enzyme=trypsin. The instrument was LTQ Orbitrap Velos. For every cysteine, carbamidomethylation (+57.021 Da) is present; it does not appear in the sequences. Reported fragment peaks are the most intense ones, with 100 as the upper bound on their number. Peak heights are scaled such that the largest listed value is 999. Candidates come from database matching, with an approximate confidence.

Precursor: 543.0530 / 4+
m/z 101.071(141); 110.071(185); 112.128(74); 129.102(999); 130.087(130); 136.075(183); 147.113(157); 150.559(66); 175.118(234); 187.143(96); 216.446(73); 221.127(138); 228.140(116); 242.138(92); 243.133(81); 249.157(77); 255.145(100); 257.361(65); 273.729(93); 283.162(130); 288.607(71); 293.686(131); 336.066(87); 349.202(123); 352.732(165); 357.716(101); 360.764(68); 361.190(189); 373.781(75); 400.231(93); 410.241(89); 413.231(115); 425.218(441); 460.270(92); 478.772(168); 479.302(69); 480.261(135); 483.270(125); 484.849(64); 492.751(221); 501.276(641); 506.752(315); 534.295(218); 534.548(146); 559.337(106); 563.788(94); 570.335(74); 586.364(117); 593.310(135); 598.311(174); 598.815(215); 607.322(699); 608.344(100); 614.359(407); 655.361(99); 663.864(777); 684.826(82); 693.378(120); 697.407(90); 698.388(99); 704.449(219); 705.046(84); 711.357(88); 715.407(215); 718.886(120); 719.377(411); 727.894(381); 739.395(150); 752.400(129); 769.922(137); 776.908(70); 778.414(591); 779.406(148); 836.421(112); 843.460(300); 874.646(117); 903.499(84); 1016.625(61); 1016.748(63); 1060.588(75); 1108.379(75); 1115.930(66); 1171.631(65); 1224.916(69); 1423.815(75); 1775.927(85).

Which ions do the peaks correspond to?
[(175.118, "y1 +R"), (704.449, "y5"), (352.732, "y5²⁺"), (410.241, "y6²⁺ +D"), (663.864, "y10²⁺"), (727.894, "y11²⁺ +Q"), (778.414, "y12²⁺ +T"), (501.276, "b4"), (614.359, "b5 +L"), (715.407, "b6 +T"), (843.460, "b7 +Q"), (478.772, "b8²⁺ +L"), (607.322, "b10²⁺ +EQ"), (655.361, "y10-NH3²⁺"), (718.886, "y11-H2O²⁺"), (719.377, "y11-NH3²⁺"), (769.922, "y12-NH3²⁺"), (349.202, "b6-H2O²⁺"), (413.231, "b7-H2O²⁺"), (534.295, "b9-H2O²⁺"), (598.311, "b10-H2O²⁺"), (598.815, "b10-NH3²⁺"), (243.133, "LE internal"), (101.071, "imm(Q)"), (110.071, "imm(H)")]

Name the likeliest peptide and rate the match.
(ac)-TKQTLTQLEQHDLFLRR, fairly confident, 90%

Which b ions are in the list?
b4, b5, b6, b7, b8 and b10.